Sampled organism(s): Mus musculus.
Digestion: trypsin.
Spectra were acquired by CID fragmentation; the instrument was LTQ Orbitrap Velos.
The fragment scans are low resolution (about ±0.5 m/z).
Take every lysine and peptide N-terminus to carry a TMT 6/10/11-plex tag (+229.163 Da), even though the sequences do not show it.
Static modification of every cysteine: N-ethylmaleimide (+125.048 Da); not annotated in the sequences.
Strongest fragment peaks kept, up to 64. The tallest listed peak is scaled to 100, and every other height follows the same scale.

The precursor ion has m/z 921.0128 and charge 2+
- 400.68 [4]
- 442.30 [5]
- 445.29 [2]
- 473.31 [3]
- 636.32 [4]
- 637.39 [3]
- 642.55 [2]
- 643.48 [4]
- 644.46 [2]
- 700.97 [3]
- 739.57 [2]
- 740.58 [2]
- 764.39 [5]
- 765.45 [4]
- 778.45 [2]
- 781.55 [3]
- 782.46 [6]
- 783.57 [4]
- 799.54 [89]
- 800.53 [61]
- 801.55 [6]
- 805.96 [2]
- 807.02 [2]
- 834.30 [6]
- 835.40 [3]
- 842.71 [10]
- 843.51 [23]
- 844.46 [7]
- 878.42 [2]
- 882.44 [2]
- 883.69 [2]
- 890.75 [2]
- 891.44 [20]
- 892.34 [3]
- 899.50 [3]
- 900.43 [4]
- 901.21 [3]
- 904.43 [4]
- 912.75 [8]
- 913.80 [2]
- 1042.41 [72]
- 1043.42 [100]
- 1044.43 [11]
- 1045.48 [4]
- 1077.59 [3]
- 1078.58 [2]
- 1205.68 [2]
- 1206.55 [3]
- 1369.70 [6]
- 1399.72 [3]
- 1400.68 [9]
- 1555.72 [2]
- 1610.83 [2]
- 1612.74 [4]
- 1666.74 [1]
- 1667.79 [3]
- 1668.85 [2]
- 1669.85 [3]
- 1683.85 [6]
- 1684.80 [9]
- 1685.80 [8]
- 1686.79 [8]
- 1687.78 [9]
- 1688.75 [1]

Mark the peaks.
442.30 y4 | 799.54 y5 | 1077.59 y7 | 473.31 b2 | 636.32 b3 | 764.39 b4 | 1042.41 b6 | 1399.72 b7 | 781.55 y5-H2O | 782.46 y5-NH3 | 445.29 a2 | 899.50 a5 | 1078.58 y7 isotope

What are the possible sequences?
GWYQYDKPLGR [0.99]

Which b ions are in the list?
b2, b3, b4, b6 and b7.

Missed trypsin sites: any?
No, none.

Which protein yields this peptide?
Peroxisomal bifunctional enzyme (Ehhadh, Q9DBM2), residues 573 to 583.